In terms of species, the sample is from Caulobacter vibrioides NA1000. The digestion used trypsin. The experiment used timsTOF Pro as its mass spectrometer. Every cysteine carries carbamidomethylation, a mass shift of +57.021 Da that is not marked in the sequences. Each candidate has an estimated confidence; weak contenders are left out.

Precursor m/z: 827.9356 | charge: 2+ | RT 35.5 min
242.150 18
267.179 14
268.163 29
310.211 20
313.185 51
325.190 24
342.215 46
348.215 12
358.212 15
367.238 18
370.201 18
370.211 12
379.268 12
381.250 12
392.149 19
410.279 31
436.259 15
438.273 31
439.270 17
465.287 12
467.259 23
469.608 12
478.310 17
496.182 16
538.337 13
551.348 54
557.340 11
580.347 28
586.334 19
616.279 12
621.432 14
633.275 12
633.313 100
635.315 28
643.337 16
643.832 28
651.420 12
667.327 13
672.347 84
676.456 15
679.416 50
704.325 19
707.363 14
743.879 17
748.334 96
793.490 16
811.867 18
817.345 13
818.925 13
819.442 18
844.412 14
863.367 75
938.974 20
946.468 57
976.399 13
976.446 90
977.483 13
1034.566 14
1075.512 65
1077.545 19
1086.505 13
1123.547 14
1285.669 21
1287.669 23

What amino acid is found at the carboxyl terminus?
Arginine, symbol R.

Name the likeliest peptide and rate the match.
IGAAGPIVIDN[+0.9840]SSHFR, almost certain, 99%

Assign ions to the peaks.
242.150 (b3+), 310.211 (int(PIV)), 313.185 (b4+), 342.215 (a5+), 370.211 (b5+), 439.270 (a6+), 467.259 (b6+), 580.347 (b7+), 616.279 (y5-NH3+), 633.313 (y5+), 643.337 (y11++), 651.420 (a8+), 679.416 (b8+), 707.363 (y13++), 748.334 (y6+), 818.925 (parent-H2O++), 863.367 (y7+), 976.446 (y8+), 1075.512 (y9+), 1285.669 (y11+)

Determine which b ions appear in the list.
b3, b4, b5, b6, b7 and b8.

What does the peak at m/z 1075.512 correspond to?
The ion y9+ gives the peak at m/z 1075.512; it corresponds to the last 9 residues (VIDNSSHFR), charge 1+.

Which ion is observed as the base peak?
The signal at m/z 633.313 corresponds to y5+, namely the last 5 residues (SSHFR), charge 1+.